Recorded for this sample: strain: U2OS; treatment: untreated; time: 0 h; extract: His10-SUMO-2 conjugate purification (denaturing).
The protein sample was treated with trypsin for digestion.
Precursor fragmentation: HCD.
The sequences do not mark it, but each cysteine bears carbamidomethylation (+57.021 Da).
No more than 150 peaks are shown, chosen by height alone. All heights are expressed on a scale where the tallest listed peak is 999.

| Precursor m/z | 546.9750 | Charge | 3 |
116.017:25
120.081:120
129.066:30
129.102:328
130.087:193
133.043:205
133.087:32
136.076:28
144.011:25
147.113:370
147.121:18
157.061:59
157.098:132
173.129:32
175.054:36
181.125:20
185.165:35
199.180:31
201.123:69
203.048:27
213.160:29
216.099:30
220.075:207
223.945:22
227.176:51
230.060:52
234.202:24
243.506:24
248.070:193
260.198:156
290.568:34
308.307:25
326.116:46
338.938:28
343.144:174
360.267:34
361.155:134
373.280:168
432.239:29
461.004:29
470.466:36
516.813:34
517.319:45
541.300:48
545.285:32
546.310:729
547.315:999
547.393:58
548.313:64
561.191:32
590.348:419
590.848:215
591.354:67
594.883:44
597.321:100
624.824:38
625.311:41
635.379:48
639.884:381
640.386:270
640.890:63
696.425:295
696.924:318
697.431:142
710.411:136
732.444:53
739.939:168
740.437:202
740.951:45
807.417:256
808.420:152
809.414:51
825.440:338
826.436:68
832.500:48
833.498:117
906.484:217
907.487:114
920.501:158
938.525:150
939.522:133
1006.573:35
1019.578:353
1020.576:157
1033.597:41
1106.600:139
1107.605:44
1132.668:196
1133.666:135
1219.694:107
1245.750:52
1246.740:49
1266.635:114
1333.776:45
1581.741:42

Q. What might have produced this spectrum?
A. CSLVFQRIFDLIK (secure, 99%)

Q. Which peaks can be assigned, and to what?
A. 120.08 immonium F | 129.10 y1-18 | 130.09 y1-17 | 133.04 a1 | 147.11 y1 | 173.13 int(SL-28) | 185.17 int(LV-28) | 199.18 int(LI-28) | 201.12 int(SL) | 213.16 int(LV) | 220.08 a2 | 227.18 int(LI) | 230.06 b2-18 | 248.07 b2 | 260.20 y2 | 343.14 b3-18 | 361.16 b3 | 373.28 y3 | 432.24 int(FQR) | 516.81 y8(2+) | 541.30 precursor-17(3+) | 590.35 y9(2+) | 590.85 y9(2+) isotope | 591.35 y9(2+) 2nd isotope | 625.31 b10-17(2+) | 635.38 y5 | 639.88 y10(2+) | 640.39 y10(2+) isotope | 640.89 y10(2+) 2nd isotope | 696.43 y11(2+) | 696.92 y11(2+) isotope | 697.43 y11(2+) 2nd isotope | 739.94 y12(2+) | 740.44 y12(2+) isotope | 1266.64 b10

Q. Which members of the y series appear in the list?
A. y1, y2, y3, y5, y8, y9, y10, y11 and y12.

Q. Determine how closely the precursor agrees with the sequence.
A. m/z calculated: 546.9727. Resulting error: +4.2 ppm.

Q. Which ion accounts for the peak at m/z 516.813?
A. The ion observed at m/z 516.813 is y8(2+). It represents the last 8 residues (QRIFDLIK), charge 2+.

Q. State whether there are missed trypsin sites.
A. 1 missed, following R7.